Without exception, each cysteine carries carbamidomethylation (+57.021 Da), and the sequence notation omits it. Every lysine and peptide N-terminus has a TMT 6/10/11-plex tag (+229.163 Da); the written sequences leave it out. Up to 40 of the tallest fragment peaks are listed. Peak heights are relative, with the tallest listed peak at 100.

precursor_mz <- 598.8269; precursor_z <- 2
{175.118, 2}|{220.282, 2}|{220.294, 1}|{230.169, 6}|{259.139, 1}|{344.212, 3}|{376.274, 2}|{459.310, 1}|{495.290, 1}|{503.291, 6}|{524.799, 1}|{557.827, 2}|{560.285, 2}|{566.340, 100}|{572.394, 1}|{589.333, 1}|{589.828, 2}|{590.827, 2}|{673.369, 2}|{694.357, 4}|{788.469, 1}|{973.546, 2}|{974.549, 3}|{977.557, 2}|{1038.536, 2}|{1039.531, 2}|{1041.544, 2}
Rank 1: SYVDAGVTR (prob. 0.90)
PTMs: only the fixed ones; Elemental formula: C49[13C]4H86N13[15N]O17; Calculated monoisotopic mass: 1195.6400 Da; Intensity explained: 14%; Organism: Oceanidesulfovibrio marinus; Residues the ladder does not order: S1-D4, A5-T8
Peak assignments:
- 175.118: y1
- 230.169: tag ion
- 259.139: y2-NH3
- 503.291: y5
- 589.828: precursor-H2O++
- 694.357: b4

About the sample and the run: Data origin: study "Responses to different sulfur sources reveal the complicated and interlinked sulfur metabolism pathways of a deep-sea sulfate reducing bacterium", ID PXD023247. Sample species: Oceanidesulfovibrio marinus. The sample: run type: fraction series; strain: CS1; material: cells. Proteins were subjected to digestion with trypsin. Instrument: Q Exactive Plus, HCD.